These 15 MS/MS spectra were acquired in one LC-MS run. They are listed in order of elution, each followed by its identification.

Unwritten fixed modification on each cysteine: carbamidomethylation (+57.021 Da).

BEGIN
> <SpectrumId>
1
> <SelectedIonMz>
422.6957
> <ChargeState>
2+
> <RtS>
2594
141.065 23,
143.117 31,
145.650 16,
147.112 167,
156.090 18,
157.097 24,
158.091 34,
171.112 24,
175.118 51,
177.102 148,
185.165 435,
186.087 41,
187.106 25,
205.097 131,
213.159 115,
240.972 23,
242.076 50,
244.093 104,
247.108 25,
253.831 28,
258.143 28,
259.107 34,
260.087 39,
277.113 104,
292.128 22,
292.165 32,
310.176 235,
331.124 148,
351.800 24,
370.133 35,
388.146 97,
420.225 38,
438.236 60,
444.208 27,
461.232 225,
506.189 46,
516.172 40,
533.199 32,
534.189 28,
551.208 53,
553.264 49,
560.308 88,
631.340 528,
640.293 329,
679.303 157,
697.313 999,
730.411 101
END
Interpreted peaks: y1 +K at 147.112 | y2 +Y at 310.176 | y3 +Q at 438.236 | y4 +D at 553.264 | y5 +S at 640.293 | y6 +G at 697.313 | b2 +FG at 205.097 | b3 +S at 292.128 | y2-18 at 292.165 | y3-18 at 420.225 | y6-18 at 679.303 | a2 at 177.102 | int. GSD-18 at 242.076 | int. DQ at 244.093 | int. GSD at 260.087 | int. SDQ at 331.124 | int. GSDQ at 388.146
Suggested sequence: FGSDQYK (confidence 99%)
Precursor error: +0.7 ppm

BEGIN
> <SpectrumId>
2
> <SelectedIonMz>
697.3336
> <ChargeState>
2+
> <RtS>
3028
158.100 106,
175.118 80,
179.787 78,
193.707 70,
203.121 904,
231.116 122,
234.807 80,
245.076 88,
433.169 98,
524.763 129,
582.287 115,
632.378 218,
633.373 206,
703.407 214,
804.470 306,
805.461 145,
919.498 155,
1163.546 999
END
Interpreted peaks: y1 +R at 175.118 | y5 at 632.378 | y6 +A at 703.407 | y7 +T at 804.470 | y8 +D at 919.498 | y9^2+ +E at 524.763 | y10 +D at 1163.546 | y10^2+ at 582.287 | b2 +MV at 231.116 | a2 at 203.121 | int. DE at 245.076
Suggested sequence: MVDEDTAESIKR (confidence 99%)
Precursor error: -2.0 ppm

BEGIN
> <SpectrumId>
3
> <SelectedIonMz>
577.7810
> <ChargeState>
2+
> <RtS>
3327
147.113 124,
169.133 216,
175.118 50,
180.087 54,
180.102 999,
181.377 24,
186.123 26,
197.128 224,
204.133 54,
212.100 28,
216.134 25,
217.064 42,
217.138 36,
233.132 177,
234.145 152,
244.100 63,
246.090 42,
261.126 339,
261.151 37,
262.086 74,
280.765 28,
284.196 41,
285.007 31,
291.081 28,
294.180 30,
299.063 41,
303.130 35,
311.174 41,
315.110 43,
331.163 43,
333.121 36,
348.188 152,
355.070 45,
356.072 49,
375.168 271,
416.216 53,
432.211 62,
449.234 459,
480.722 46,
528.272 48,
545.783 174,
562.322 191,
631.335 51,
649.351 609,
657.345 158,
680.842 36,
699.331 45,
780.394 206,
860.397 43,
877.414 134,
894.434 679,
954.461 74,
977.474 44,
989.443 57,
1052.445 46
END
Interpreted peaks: y1 +K at 147.113 | y2 +S at 234.145 | y3 +N at 348.188 | y4 +T at 449.234 | y5 +I at 562.322 | y6 +S at 649.351 | y7 +M at 780.394 | y8 +N at 894.434 | b2 +LM[+15.9949] at 261.126 | b3 +N at 375.168 | y2-18 at 216.134 | y3-17 at 331.163 | y4-17 at 432.211 | y6-18 at 631.335 | y8-17 at 877.414 | y9-64 at 977.474 | b2-64 at 197.128 | b3-64 at 311.174 | a2 at 233.132 | p-64^2+ at 545.783 | int. NM at 246.090 | int. M[+15.9949]N at 262.086 | int. TNS at 303.130 | int. NMS-18 at 315.110 | int. NMS at 333.121 | int. SITN at 416.216
Suggested sequence: LM[+15.9949]NMSITNSK (confidence 99%)
Precursor error: +0.3 ppm

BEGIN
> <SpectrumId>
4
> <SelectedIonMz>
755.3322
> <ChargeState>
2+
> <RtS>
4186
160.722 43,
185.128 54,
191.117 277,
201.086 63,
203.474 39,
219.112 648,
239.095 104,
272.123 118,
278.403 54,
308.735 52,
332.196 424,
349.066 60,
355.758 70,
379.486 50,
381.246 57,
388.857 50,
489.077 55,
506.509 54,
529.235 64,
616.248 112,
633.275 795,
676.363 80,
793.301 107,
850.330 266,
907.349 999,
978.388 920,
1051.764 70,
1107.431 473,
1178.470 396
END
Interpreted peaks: y6 at 633.275 | y7 +C at 793.301 | y8 +G at 850.330 | y9 +G at 907.349 | y10 +A at 978.388 | y11 +E at 1107.431 | y12 +A at 1178.470 | b2 +AF at 219.112 | b3 +L at 332.196 | y6-17 at 616.248 | a2 at 191.117 | int. LA at 185.128 | int. AE at 201.086 | int. AEA at 272.123
Suggested sequence: AFLAEAGGCPGGCSR (confidence 99%)
Precursor error: -0.1 ppm

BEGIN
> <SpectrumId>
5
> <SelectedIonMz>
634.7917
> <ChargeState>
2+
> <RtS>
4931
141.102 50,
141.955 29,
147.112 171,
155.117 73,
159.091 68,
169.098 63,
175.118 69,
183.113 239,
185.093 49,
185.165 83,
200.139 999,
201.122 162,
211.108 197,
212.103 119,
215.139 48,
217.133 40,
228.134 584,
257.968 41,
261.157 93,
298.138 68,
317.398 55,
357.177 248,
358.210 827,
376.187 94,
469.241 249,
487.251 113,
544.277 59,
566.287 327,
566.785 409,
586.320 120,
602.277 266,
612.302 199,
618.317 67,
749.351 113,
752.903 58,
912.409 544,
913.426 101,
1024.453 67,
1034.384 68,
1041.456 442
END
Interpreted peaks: y1 +K at 147.112 | y2 +N at 261.157 | y3 +P at 358.210 | y4 +E at 487.251 | y5 +D at 602.277 | y6 +F at 749.351 | y7 +Y at 912.409 | y8 +E at 1041.456 | b2 +NL at 228.134 | b3 +E at 357.177 | y4-18 at 469.241 | b2-17 at 211.108 | a2 at 200.139 | int. PN at 212.103
Suggested sequence: NLEYFDEPNK (confidence 99%)
Precursor error: -2.5 ppm

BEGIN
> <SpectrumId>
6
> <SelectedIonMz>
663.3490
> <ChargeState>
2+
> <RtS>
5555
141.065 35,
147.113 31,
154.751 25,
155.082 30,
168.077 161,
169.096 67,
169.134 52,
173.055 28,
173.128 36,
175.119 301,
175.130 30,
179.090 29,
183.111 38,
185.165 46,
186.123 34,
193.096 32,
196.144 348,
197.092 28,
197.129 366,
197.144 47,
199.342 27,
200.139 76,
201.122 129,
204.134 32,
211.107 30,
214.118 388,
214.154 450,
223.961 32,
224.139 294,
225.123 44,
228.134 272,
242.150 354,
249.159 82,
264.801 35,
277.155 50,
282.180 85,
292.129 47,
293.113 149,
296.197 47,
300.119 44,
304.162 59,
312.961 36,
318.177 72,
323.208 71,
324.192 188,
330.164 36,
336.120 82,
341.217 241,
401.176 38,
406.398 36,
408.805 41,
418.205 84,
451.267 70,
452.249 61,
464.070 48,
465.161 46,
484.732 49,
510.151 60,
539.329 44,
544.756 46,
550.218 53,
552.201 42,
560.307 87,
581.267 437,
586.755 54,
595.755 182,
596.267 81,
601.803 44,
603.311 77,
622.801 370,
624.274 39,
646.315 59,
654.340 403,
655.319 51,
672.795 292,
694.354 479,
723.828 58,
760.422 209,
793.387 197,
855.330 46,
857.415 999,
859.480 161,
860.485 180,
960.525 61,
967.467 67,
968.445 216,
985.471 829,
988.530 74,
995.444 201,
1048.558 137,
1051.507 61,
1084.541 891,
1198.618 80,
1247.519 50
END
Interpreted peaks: y1 +R at 175.119 | y2 +E at 304.162 | y3 +N at 418.205 | y4 +Y at 581.267 | y5 +L at 694.354 | y6 +Y at 857.415 | y7 +Q at 985.471 | y8 +V at 1084.541 | b2 +QL at 242.150 | b3 +V at 341.217 | y3-17 at 401.176 | y7-18 at 967.467 | y7-17 at 968.445 | b2-18 at 224.139 | b2-17 at 225.123 | b3-18 at 323.208 | b3-17 at 324.192 | b4-18 at 451.267 | b4-17 at 452.249 | a2 at 214.154 | p-18^2+ at 654.340 | int. VQ-28 at 200.139 | int. VQ at 228.134 | int. YL-28 at 249.159 | int. YL at 277.155 | int. QY at 292.129
Suggested sequence: QLVQYLYNER (confidence 99%)
Precursor error: +4.4 ppm
Likely interfering peptide: DGYEVTVEINGK [z=2] - y1 at 147.113 | b2 at 173.055 | y2 at 204.134 | y3 at 318.177 | b3 at 336.120 | b4 at 465.161 | y5 at 560.307 | y7 at 760.422 | y9 at 988.530

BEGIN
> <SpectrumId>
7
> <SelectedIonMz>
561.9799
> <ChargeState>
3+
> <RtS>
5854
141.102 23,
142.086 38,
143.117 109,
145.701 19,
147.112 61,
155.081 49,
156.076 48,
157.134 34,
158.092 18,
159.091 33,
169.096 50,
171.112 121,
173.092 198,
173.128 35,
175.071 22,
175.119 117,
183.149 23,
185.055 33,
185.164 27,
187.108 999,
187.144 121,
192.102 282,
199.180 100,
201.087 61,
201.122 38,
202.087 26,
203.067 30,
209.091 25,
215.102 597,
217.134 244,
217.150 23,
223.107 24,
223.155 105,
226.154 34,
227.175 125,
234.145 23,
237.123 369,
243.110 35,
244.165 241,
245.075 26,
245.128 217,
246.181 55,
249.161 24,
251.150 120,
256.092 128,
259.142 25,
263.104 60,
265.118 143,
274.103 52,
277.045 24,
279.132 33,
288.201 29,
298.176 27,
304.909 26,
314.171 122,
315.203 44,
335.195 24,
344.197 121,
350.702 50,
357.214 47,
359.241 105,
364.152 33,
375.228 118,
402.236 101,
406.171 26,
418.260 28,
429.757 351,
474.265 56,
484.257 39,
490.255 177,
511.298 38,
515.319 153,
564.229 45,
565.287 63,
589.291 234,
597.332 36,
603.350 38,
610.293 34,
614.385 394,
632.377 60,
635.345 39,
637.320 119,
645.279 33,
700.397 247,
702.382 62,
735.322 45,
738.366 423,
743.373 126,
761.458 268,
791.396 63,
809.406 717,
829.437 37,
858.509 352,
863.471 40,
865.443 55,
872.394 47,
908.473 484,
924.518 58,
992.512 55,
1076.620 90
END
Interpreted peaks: y1 +R at 175.119 | y4 +DTV at 490.255 | y5 +I at 603.350 | y6 +P at 700.397 | y6^2+ at 350.702 | y7 +E at 829.437 | b2 +IL at 227.175 | y1-17 at 158.092 | y4-17^2+ at 237.123 | a2 at 199.180
Suggested sequence: ILITAGGTQEPIDTVR (confidence 90%)
Precursor error: -1.4 ppm
Likely interfering peptide: YTPFVISAPK [z=2] - y1 at 147.112 | y2 at 244.165 | b2 at 265.118 | y3 at 315.203 | y4 at 402.236 | y5 at 515.319 | y6 at 614.385 | y7 at 761.458 | y8 at 858.509

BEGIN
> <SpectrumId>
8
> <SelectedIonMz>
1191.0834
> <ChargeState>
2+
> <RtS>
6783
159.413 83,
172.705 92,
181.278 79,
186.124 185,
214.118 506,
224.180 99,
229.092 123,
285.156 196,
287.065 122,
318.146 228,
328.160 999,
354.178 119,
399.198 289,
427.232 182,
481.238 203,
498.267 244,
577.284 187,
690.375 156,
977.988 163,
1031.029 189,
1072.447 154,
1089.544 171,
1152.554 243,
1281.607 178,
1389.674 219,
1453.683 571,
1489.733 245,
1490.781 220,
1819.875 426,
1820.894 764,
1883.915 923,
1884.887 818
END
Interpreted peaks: y5 at 577.284 | y6 +L at 690.375 | y10 at 1152.554 | y11 +E at 1281.607 | y13 +AT at 1453.683 | y17 at 1883.915 | y18^2+ +A at 977.988 | b2 +VN at 214.118 | b3 +N at 328.160 | b4 +V at 427.232 | b5 +A at 498.267 | b5-17 at 481.238 | a2 at 186.124 | int. NVA at 285.156 | int. PGY at 318.146
Suggested sequence: VNNVAPGYIATEM[+15.9949]TDVLSEDVK (confidence 90%)
Precursor error: +2.3 ppm

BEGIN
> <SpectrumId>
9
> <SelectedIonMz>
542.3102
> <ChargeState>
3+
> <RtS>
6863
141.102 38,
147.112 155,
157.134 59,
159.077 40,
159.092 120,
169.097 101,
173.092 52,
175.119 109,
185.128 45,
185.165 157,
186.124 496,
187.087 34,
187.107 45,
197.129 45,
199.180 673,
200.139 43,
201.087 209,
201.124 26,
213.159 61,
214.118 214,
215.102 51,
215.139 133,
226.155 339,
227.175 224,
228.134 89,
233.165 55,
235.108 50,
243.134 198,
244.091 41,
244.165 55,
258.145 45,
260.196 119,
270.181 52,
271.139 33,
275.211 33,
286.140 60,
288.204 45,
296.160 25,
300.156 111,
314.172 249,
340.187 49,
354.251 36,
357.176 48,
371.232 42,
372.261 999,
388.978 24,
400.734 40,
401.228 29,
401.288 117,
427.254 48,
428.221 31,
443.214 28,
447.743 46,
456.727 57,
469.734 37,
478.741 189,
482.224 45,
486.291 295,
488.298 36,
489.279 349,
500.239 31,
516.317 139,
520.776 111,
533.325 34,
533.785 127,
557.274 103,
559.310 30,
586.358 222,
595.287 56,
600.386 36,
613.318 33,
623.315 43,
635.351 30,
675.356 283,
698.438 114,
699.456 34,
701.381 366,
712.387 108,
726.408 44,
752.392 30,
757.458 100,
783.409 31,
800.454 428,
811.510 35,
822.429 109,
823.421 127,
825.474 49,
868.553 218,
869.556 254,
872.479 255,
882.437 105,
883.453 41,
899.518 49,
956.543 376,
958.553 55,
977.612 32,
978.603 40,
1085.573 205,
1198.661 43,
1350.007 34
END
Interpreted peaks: y1 +K at 147.112 | y2 +K at 275.211 | y3 +P at 372.261 | y5 +VD at 586.358 | y6 +D at 701.381 | y7 +V at 800.454 | y7^2+ at 400.734 | y8 +V at 899.518 | y9 +G at 956.543 | y10 +E at 1085.573 | y11 +L at 1198.661 | y12^2+ +A at 635.351 | b2 +LL at 227.175 | b4 +EA at 427.254 | b7 +LEG at 726.408 | b8 +V at 825.474 | y3-18 at 354.251 | a2 at 199.180 | int. EGV at 286.140 | int. LEA-18 at 296.160 | int. LEG at 300.156 | int. LEA at 314.172 | int. EALE at 443.214
Suggested sequence: LLEALEGVVDVDPKK (confidence 99%)
Precursor error: +0.3 ppm

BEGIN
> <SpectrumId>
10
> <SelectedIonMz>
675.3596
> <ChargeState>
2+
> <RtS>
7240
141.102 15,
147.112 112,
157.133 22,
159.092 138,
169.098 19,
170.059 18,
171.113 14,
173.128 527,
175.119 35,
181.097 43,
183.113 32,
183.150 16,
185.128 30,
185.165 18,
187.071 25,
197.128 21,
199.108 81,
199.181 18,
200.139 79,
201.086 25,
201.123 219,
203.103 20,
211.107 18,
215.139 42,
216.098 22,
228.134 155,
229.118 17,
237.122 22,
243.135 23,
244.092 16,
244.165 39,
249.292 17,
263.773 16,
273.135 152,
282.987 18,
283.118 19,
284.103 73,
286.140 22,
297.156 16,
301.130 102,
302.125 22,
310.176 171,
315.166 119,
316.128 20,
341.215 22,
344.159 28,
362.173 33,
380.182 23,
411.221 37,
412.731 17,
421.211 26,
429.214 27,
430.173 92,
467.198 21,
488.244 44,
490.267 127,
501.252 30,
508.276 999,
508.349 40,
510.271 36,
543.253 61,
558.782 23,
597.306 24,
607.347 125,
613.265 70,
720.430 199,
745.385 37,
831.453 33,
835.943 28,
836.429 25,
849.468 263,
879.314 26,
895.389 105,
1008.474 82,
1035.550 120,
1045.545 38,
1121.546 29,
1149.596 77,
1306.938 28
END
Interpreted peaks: y1 +K at 147.112 | y2 +Y at 310.176 | y3 +T at 411.221 | y4 +P at 508.276 | y5 +V at 607.347 | y6 +L at 720.430 | y7 +E at 849.468 | y8 +W at 1035.550 | y9 +N at 1149.596 | b2 +SL at 201.123 | b3 +N at 315.166 | b4 +W at 501.252 | y4-18 at 490.267 | y7-18 at 831.453 | b2-18 at 183.113 | b3-18 at 297.156 | b5-17 at 613.265 | a2 at 173.128 | int. PT-28 at 171.113 | int. PT-18 at 181.097 | int. VP at 197.128 | int. PT at 199.108 | int. LN-28 at 200.139 | int. EL-28 at 215.139 | int. LN at 228.134 | int. EL at 243.135 | int. NW-28 at 273.135 | int. NW at 301.130 | int. WE at 316.128 | int. PTY-18 at 344.159 | int. PTY at 362.173 | int. WEL at 429.214 | int. NWE at 430.173 | int. LNWE at 543.253 | imm(W) at 159.092
Suggested sequence: SLNWELVPTYK (confidence 99%)
Precursor error: +1.4 ppm

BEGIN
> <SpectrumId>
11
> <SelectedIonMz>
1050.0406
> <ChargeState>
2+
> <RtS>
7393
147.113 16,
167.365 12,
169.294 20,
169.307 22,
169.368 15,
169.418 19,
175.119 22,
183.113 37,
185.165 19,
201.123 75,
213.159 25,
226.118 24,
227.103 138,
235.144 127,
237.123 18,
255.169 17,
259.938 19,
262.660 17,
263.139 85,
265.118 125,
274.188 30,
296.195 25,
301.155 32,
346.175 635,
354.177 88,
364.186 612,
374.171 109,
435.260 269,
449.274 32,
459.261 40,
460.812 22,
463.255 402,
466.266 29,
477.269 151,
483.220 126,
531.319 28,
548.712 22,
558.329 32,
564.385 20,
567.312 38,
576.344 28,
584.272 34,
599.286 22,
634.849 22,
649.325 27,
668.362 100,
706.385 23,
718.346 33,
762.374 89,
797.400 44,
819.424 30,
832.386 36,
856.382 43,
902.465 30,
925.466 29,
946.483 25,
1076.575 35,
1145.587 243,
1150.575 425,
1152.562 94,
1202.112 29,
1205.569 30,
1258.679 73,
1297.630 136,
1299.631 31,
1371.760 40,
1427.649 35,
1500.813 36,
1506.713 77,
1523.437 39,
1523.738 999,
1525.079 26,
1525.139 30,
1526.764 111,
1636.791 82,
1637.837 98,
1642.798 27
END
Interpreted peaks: y1 +K at 147.113 | y4 +FTA at 466.266 | y5 +T at 567.312 | y6 +T at 668.362 | y7 +E at 797.400 | y8 +Q at 925.466 | y10 +PQ at 1150.575 | y11 +F at 1297.630 | y11^2+ at 649.325 | y13 +PE at 1523.738 | y13^2+ at 762.374 | b2 +VT at 201.123 | b3 +Y at 364.186 | b4 +V at 463.255 | b5 +I at 576.344 | y13-17 at 1506.713 | b2-18 at 183.113 | b3-18 at 346.175 | b5-18 at 558.329 | a4 at 435.260 | int. VI-28 at 185.165 | int. VI at 213.159 | int. PQ at 226.118 | int. PE at 227.103 | int. YV-28 at 235.144 | int. TY-28 at 237.123 | int. YV at 263.139 | int. TY at 265.118 | int. PQQ at 354.177 | int. PEF at 374.171 | int. TYVI at 477.269 | int. PQQE at 483.220 | int. PQQET at 584.272 | int. PEFPQ at 599.286
Suggested sequence: VTYVIPEFPQQETTFTAK (confidence 99%)
Precursor error: +2.1 ppm

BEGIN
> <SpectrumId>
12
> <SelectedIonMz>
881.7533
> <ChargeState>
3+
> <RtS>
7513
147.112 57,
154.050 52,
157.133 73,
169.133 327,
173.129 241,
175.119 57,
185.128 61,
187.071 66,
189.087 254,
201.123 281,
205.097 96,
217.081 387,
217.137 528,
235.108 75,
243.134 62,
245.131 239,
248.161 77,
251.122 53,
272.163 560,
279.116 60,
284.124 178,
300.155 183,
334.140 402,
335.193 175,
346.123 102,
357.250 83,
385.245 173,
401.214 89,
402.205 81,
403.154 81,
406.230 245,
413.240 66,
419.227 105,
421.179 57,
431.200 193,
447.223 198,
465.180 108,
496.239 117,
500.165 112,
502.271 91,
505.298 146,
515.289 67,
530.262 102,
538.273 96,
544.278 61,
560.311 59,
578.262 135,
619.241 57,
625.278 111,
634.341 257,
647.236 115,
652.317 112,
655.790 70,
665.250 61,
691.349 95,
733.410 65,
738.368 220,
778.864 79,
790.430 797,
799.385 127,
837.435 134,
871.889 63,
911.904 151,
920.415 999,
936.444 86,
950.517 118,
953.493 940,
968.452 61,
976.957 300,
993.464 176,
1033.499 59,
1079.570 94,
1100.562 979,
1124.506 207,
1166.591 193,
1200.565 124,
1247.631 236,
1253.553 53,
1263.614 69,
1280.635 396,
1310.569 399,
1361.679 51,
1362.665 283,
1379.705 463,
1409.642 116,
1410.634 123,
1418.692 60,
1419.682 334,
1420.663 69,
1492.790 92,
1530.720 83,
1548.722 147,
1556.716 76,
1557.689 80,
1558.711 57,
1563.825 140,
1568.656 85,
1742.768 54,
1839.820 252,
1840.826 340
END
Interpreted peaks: y1 +R at 175.119 | y3 +EP at 401.214 | y4 +H at 538.273 | y5 +N at 652.317 | y6 +F at 799.385 | y7 +H at 936.444 | y8 +G at 993.464 | y9 +M at 1124.506 | y10 +E at 1253.553 | y11 +G at 1310.569 | y11^2+ at 655.790 | y12 +V at 1409.642 | y13 +F at 1556.716 | y13^2+ at 778.864 | y15 +GE at 1742.768 | y15^2+ at 871.889 | y16 +P at 1839.820 | y16^2+ at 920.415 | y17^2+ +L at 976.957 | y18^2+ +I at 1033.499 | b2 +IM at 245.131 | b5 +FGE at 578.262 | b6 +I at 691.349 | y16-17^2+ at 911.904 | y17-17^2+ at 968.452 | a2 at 217.137 | int. PGE at 284.124 | int. GEI at 300.155 | int. FGE at 334.140 | int. GEIL at 413.240 | int. FGEI at 447.223 | int. MFGE at 465.180 | int. PGEFV at 530.262 | y12 13C at 1410.634 | y16 13C at 1840.826
Suggested sequence: IMFGEILPGEFVGEMGHFNHEPR (confidence 99%)
Precursor error: -1.1 ppm
Likely interfering peptide: TVAIVNSELVLESDFK [z=2] - y1 at 147.112 | b2 at 201.123 | b3 at 272.163 | b4 at 385.245 | y4 at 496.239 | y5 at 625.278 | y6 at 738.368 | y7 at 837.435 | y8 at 950.517 | y10 at 1166.591 | y11 at 1280.635 | y12 at 1379.705 | y13 at 1492.790 | y14 at 1563.825

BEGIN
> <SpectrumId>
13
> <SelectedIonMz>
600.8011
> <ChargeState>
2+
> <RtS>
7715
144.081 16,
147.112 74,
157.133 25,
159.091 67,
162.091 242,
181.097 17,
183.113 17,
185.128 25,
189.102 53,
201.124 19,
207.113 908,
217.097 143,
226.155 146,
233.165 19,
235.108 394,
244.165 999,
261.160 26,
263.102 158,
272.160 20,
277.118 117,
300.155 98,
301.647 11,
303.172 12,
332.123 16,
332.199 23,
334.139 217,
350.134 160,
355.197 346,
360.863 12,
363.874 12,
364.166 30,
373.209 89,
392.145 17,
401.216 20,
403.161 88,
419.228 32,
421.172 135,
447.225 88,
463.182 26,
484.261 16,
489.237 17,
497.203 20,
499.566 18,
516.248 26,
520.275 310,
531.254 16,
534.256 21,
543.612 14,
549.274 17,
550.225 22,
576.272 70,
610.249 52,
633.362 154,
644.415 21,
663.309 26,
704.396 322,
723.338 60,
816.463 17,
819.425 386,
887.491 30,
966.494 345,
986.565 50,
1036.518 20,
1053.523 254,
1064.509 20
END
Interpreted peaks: y1 +K at 147.112 | y2 +P at 244.165 | y3 +E at 373.209 | y4 +F at 520.275 | y5 +I at 633.362 | y6 +A at 704.396 | y7 +D at 819.425 | y8 +F at 966.494 | y9 +S at 1053.523 | b2 +FS at 235.108 | b4 +FD at 497.203 | y2-18 at 226.155 | y3-18 at 355.197 | y7-18^2+ at 401.216 | b2-18 at 217.097 | b3-18 at 364.166 | b5-18 at 550.225 | b6-18 at 663.309 | a2 at 207.113 | int. AI-28 at 157.133 | int. AI at 185.128 | int. IF-28 at 233.165 | int. IF at 261.160 | int. FD at 263.102 | int. FE at 277.118 | int. DAI at 300.155 | int. SFD-18 at 332.123 | int. AIF at 332.199 | int. FDA at 334.139 | int. SFD at 350.134 | int. SFDA at 421.172 | int. FDAI at 447.225
Suggested sequence: FSFDAIFEPK (confidence 99%)
Precursor error: +1.1 ppm

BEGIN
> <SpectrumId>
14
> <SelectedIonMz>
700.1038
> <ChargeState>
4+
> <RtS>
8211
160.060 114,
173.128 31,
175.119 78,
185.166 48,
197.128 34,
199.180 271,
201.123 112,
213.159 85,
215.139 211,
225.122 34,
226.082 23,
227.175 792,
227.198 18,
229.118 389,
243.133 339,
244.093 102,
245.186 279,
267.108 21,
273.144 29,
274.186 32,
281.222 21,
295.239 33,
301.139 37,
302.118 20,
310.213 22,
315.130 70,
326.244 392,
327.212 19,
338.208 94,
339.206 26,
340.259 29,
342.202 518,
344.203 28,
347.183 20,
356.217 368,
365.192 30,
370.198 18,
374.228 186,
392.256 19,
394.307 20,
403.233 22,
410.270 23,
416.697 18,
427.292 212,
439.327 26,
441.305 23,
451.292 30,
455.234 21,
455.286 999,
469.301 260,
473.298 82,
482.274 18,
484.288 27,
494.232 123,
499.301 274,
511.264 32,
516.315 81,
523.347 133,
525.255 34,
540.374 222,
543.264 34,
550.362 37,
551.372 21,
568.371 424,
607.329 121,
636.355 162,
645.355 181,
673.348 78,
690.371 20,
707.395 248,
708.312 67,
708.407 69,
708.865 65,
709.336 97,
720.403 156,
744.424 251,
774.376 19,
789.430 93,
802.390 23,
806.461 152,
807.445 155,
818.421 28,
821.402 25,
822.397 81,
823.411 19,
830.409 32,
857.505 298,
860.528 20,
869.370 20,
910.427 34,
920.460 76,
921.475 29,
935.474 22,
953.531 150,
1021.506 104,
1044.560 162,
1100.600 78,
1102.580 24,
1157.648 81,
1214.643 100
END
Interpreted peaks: y1 +R at 175.119 | y4 +PNI at 499.301 | y5 +H at 636.355 | y6 +A at 707.395 | y7 +V at 806.461 | y8 +F at 953.531 | y9 +F at 1100.600 | y10 +N at 1214.643 | y11^2+ +M at 673.348 | y12^2+ +A at 708.865 | y14^2+ +NE at 830.409 | b3 +NIH at 365.192 | b4 +E at 494.232 | b5 +I at 607.329 | b6 +L at 720.403 | b7 +S at 807.445 | y4-17 at 482.274 | y6-17 at 690.371 | y14-18^2+ at 821.402 | y16-18^2+ at 921.475 | b3-18 at 347.183 | b7-18 at 789.430 | b8-18 at 920.460 | b9-18 at 1021.506 | b9-18^2+ at 511.264 | int. NEA at 315.130 | int. EIL-18 at 338.208 | int. EIL at 356.217
Suggested sequence: NIHEILSMTVNEAMNFFVAHPNIR (confidence 99%)
Precursor error: +0.8 ppm

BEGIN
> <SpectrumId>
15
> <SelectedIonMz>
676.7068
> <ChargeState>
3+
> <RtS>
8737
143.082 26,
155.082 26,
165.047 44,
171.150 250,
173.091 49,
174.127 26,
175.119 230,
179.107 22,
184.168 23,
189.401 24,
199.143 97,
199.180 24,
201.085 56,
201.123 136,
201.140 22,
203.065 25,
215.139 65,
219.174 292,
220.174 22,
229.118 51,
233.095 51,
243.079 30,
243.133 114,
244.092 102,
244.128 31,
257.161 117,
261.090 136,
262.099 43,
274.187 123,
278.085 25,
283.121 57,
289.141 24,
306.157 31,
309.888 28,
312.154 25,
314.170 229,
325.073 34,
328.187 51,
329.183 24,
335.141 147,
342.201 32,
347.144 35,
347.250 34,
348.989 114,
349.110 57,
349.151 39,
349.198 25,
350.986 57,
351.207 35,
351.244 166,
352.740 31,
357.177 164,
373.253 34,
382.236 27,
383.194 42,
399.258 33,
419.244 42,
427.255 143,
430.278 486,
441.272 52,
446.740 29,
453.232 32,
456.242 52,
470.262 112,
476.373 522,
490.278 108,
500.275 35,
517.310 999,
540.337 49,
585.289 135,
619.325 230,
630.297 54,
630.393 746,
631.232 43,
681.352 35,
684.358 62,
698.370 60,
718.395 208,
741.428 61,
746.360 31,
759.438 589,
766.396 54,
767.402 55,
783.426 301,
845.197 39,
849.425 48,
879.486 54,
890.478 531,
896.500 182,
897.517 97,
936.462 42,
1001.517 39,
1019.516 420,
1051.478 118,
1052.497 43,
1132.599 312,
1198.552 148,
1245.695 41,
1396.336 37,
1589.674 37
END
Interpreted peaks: y1 +R at 175.119 | y2 +V at 274.187 | y3 +V at 373.253 | y4 +G at 430.278 | y5 +S at 517.310 | y6 +I at 630.393 | y7 +E at 759.438 | y8 +M at 890.478 | y9 +E at 1019.516 | y10 +I at 1132.599 | y11 +I at 1245.695 | b2 +VV at 199.143 | b3 +D at 314.170 | b4 +L at 427.255 | b5 +L at 540.337 | b7 +NE at 783.426 | b8 +I at 896.500 | y2-17 at 257.161 | y5-17 at 500.275 | y7-18 at 741.428 | y9-18 at 1001.517 | b7-17 at 766.396 | b8-17 at 879.486 | a2 at 171.150 | a4 at 399.258 | int. IS at 201.123 | int. EI-28 at 215.139 | int. DL at 229.118 | int. EM-28 at 233.095 | int. EM-18 at 243.079 | int. EI at 243.133 | int. NE at 244.092 | int. SGV at 244.128 | int. EM at 261.090 | int. VDL at 328.187 | int. DLL at 342.201 | int. LNE at 357.177 | int. VDLL at 441.272 | int. DLLN at 456.242 | int. LLNE at 470.262
Suggested sequence: VVDLLNEIIEMEISGVVR (confidence 99%)
Precursor error: +0.6 ppm

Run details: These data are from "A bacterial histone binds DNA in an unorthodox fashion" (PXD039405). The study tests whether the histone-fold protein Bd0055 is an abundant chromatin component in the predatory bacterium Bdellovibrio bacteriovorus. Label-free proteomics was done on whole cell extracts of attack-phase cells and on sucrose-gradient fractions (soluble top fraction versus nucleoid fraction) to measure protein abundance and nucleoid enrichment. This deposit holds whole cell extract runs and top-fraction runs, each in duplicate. The sample: organism: Bdellovibrio bacteriovorus; material: cells; extract: whole cell extract; method: Q Exactive, HCD, 120 min gradient. Proteolytic enzyme: trypsin. Dissociation method: HCD.